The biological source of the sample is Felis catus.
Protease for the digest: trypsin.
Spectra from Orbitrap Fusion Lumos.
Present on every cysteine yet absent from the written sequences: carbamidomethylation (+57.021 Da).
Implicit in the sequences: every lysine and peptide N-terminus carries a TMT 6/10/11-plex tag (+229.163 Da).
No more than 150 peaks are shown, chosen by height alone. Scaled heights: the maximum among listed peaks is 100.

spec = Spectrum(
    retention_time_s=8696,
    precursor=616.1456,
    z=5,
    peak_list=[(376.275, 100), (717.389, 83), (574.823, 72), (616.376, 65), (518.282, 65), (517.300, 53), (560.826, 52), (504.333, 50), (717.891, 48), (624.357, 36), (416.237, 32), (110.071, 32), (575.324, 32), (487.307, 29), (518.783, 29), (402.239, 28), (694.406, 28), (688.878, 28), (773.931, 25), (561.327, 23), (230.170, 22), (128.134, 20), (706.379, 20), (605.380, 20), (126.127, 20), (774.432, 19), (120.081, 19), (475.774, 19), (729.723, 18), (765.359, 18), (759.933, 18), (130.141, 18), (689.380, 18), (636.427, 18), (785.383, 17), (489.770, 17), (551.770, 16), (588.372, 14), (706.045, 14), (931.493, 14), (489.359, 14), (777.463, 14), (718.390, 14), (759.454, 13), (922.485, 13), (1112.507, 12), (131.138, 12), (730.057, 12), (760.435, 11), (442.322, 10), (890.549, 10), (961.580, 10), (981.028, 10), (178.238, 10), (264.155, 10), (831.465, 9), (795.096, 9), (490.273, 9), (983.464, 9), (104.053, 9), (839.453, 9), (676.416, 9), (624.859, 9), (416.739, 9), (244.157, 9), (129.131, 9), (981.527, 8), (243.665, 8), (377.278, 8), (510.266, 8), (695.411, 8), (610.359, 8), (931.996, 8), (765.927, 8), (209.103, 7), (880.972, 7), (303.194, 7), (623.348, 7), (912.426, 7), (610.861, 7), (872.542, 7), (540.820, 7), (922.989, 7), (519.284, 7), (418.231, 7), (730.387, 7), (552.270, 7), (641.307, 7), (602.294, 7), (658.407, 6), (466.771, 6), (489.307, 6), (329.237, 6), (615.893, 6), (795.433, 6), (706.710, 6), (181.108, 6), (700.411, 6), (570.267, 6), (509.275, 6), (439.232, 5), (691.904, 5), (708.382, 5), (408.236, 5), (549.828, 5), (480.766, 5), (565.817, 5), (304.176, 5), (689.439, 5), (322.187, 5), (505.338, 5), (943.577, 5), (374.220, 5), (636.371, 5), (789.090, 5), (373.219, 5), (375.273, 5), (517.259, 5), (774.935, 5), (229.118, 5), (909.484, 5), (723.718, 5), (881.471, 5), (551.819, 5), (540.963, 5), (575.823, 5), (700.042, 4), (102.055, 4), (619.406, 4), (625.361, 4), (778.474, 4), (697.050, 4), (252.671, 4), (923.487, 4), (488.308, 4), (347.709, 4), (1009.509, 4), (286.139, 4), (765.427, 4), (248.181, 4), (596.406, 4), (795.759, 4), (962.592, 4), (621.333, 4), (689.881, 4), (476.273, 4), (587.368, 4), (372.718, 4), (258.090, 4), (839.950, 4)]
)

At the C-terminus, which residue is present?
Lysine (K).

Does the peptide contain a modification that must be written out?
The answer is no.

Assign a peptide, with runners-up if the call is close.
VIHDHFGIVEGLMTTVHAITATQK
Match confidence: 99%
Other possibilities: none

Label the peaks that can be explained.
102.06 immonium E
104.05 immonium M
110.07 immonium H
120.08 immonium F
126.13 reporter ion
128.13 reporter ion
129.13 reporter ion
130.14 reporter ion
131.14 reporter ion
181.11 internal HA-28
209.10 internal HA
229.12 internal VE
230.17 cleaved tag
244.16 y2-17^2
252.67 y2^2
286.14 internal VEG
303.19 y3^2
322.19 internal HAI
329.24 b1
347.71 b4^2
376.28 y1
377.28 y1+i
416.24 b5^2
416.74 b5^2+i
439.23 internal TTVH
442.32 b2
480.77 b6-18^2
487.31 y2-17
488.31 y2-17+i
489.77 b6^2
490.27 b6^2+i
504.33 y2
505.34 y2+i
509.28 b7-18^2
518.28 b7^2
518.78 b7^2+i
519.28 b7^2+2i
540.82 y8-18^2
549.83 y8^2
565.82 b8-18^2
574.82 b8^2
575.32 b8^2+i
575.82 b8^2+2i
587.37 y3-18
605.38 y3
624.36 b9^2
624.86 b9^2+i
625.36 b9^2+2i
658.41 y4-18
676.42 y4
688.88 b10^2
689.38 b10^2+i
689.88 b10^2+2i
694.41 b4
695.41 b4+i
700.41 y11^2
706.05 b17^3
706.38 b17^3+i
706.71 b17^3+2i
708.38 b11-18^2
717.39 b11^2
717.89 b11^2+i
718.39 b11^2+2i
729.72 b18^3
730.06 b18^3+i
730.39 b18^3+2i
759.45 y5-18
765.93 y12^2
773.93 b12^2
774.43 b12^2+i
774.94 b12^2+2i
777.46 y5
795.10 y20^3
795.43 y20^3+i
831.47 b5
839.45 b13^2
839.95 b13^2+i
872.54 y6-18
880.97 b14-18^2
881.47 b14-18^2+i
890.55 y6
931.49 b15-18^2
932.00 b15-18^2+i
943.58 y7-18
961.58 y7
981.03 b16-18^2
981.53 b16-18^2+i

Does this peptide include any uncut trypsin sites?
It has none.

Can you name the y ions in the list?
y1, y2, y3, y4, y5, y6, y7, y8, y11, y12 and y20.

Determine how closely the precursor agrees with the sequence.
The mass error is -0.9 ppm, as the calculated m/z is 616.1462.